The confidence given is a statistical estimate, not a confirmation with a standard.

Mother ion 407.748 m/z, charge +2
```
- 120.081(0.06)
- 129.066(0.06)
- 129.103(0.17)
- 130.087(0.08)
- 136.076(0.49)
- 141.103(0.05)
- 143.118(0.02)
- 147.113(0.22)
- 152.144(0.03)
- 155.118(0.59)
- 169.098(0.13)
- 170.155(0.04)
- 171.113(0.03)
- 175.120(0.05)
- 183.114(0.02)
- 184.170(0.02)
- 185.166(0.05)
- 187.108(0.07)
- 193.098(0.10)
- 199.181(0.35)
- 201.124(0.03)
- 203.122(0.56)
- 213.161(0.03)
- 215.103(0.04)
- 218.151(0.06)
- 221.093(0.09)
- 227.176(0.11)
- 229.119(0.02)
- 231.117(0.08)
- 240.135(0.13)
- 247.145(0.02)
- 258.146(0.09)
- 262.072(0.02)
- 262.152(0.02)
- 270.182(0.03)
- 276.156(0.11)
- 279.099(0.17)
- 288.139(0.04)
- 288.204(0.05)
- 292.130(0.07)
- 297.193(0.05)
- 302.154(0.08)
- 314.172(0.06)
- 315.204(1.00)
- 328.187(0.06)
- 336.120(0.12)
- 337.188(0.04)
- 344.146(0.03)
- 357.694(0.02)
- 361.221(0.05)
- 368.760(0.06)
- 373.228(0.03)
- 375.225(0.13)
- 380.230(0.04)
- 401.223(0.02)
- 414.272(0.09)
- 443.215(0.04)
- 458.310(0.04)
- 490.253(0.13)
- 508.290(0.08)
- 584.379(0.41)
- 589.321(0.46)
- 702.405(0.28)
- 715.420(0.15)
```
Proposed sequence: VMGLVPAK
Confidence in the match: 99%
Modified residues: none | Formula: C37H67N9O9S | Calculated monoisotopic mass: 813.4782 Da | Cleavages seen: 7 of 7 | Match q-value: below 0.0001 | Protein match: Fatty acid synthase (FASN, P49327) | Position in protein: 1613-1620 | Taxon: Homo sapiens
Ions assigned:
y(1)-H2O+: 129.103
y(1)-NH3+: 130.087
y(1)+: 147.113
y(2)-NH3+: 201.124
a(2)+: 203.122
y(2)+: 218.151
b(2)+: 231.117
internal GLV: 270.182
b(3)+: 288.139
y(3)-H2O+: 297.193
internal MGL: 302.154
y(3)+: 315.204
a(4)+: 373.228
b(4)+: 401.223
y(4)+: 414.272
y(6)+: 584.379
y(7)+: 715.420

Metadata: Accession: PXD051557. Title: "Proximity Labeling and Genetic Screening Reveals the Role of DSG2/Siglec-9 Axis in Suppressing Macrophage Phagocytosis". Source species: Homo sapiens. Sample conditions: strain: A375 melanoma cell line; material: cells; extract: streptavidin enrichment of biotinylated proteins. Digested with trypsin. For these measurements the instrument was Q Exactive and fragmentation was done by HCD.